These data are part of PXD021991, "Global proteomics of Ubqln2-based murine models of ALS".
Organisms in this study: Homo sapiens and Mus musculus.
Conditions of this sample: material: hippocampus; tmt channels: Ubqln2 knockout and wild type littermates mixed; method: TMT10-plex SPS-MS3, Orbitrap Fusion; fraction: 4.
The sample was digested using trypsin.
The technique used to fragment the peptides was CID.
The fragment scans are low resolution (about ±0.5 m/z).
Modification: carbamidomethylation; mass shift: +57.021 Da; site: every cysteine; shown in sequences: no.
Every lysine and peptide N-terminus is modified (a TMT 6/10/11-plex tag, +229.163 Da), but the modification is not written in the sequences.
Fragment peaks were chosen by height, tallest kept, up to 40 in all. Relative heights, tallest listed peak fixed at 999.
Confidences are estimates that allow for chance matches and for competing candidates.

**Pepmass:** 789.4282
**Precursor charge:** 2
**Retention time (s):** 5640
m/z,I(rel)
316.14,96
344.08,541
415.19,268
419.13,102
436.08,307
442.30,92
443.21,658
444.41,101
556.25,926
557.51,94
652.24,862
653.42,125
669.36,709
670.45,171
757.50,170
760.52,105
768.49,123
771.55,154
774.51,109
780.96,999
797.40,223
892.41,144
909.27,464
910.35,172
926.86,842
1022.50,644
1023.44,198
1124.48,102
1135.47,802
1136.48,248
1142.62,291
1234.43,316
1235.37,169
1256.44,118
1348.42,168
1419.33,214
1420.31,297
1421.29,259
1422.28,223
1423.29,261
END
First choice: NVLIQESENFR - 99%
Elemental formula: C66[13C]4H113N18[15N]O22
Explained intensity: 67%
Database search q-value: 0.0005
Protein: Liprin-alpha-2 (Ppfia2, Q8BSS9)
Location: 495-505
Precursor neutral mass: 1576.842 Da
Peak labels: 316.14: a1, 344.08: b1, 415.19: a2, 419.13: y3-NH3, 436.08: y3, 443.21: b2, 444.41: b2 isotope, 556.25: b3, 652.24: y5, 653.42: y5 isotope, 669.36: b4, 670.45: b4 isotope, 797.40: b5, 909.27: y7, 910.35: y7 isotope, 1022.50: y8, 1023.44: y8 isotope, 1124.48: b8-H2O, 1135.47: y9, 1136.48: y9 isotope, 1142.62: b8, 1234.43: y10, 1235.37: y10 isotope, 1256.44: b9